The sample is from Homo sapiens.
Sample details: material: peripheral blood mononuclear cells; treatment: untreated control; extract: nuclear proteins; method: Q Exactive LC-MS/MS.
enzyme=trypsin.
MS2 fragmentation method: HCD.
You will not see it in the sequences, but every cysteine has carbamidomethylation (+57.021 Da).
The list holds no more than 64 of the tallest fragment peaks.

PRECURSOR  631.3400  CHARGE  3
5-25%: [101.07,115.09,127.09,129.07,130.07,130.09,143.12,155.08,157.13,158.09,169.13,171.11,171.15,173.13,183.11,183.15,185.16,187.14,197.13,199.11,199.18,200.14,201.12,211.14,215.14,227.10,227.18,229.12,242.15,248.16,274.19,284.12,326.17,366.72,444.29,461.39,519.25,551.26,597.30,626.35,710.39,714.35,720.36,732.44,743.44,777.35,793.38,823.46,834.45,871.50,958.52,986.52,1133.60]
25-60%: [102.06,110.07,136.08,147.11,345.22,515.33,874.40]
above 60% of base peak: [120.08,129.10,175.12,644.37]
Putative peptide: LGPESFKFDGAVEAVAVR (0.90)
Modified residues: none; Bonds covered: 11 of 17; From protein: Mannosyl-oligosaccharide 1,2-alpha-mannosidase IB (MAN1A2, O60476); Taxon: Homo sapiens
What each peak is: 102.06 is immonium E; 120.08 is immonium F; 143.12 is a2; 158.09 is y1-NH3; 171.11 is b2; 175.12 is y1; 242.15 is internal-AVA; 274.19 is y2; 284.12 is internal-GPE; 345.22 is y3; 444.29 is y4; 515.33 is y5; 626.35 is y6-H2O; 644.37 is y6; 743.44 is y7; 871.50 is y9; 986.52 is y10; 1133.60 is y11